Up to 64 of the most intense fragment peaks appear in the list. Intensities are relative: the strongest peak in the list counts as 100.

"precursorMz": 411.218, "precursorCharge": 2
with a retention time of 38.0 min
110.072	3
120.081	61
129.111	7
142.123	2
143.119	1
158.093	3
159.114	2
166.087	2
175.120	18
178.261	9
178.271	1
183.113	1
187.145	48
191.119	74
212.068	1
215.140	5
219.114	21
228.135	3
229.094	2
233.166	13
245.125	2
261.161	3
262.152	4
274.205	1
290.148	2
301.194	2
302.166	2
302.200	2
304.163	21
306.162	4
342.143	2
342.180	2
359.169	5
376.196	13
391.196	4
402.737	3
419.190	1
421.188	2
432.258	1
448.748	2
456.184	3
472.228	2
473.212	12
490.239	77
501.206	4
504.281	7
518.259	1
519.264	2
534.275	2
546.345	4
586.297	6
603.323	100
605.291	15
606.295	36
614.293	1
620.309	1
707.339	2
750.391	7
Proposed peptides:
1) AFINNSR 0.99
Modifications: none
Elemental formula: C35H56N12O11
Calculated mass: 820.4192 Da
Bond coverage: 6 of 6
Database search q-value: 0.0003
Protein match: Magnesium transporter MgtE (mgtE, Q2KAL9)
Position in protein: 16-22
What each peak is:
- y1, 175.12
- y2, 262.15
- y3, 376.20
- y4, 490.24
- y5, 603.32
- y5++, 302.17
- y6, 750.39
- b2, 219.11
- y1-NH3, 158.09
- y2-NH3, 245.13
- y3-NH3, 359.17
- y4-H2O, 472.23
- y4-NH3, 473.21
- y5-NH3, 586.30
- a2, 191.12
- internal-IN, 228.14
- internal-NN, 229.09
- internal-FI-CO, 233.17
- internal-FI, 261.16
- internal-INN, 342.18
- imm F, 120.08

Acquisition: The sample was taken from Rhizobium etli CFN 42. Sample details: strain: CFN42; material: bacteroids from root nodules; setting: symbiosis with Phaseolus vulgaris; time: 18 days post-inoculation. Proteins were cut into peptides with trypsin. The fragmentation method was HCD, and the measurements were made on LTQ.